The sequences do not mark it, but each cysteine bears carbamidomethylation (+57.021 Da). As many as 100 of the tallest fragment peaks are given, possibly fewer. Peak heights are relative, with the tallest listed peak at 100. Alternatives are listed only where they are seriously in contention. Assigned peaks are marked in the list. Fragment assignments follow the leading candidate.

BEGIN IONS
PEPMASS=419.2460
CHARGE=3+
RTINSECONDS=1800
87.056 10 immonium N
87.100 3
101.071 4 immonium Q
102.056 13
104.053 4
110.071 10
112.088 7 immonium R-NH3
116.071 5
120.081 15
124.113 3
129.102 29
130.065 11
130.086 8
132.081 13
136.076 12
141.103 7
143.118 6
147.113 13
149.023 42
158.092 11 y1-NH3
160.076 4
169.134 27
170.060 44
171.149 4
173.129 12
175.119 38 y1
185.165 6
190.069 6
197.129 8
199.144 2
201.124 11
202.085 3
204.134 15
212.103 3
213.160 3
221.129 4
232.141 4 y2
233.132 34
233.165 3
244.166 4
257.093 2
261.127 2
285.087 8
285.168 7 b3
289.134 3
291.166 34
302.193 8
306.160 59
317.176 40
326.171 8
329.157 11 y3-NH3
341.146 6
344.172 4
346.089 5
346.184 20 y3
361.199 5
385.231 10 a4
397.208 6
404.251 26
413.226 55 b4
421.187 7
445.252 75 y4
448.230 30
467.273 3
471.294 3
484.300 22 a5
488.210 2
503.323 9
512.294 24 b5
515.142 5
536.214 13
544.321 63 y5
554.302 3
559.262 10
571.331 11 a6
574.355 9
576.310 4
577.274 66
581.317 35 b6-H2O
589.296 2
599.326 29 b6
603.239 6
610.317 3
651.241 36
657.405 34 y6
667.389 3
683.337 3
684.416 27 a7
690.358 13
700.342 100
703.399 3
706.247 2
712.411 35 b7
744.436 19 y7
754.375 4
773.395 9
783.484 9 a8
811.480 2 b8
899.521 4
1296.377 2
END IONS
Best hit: RGAQVSLVVNGR
ID confidence: 0.99
Formula: C52H94N20O16
Precursor mass error: +0.4 ppm
Matched intensity: 37%
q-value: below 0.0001
Precursor neutral mass: 1254.716 Da
Order taken from the database: R1-A3

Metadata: Sampled organism(s): Schistosoma mansoni. Recorded for this sample: material: esophageal fragment; time: adult, 45 days after mouse infection. The peptides come from proteins digested with trypsin.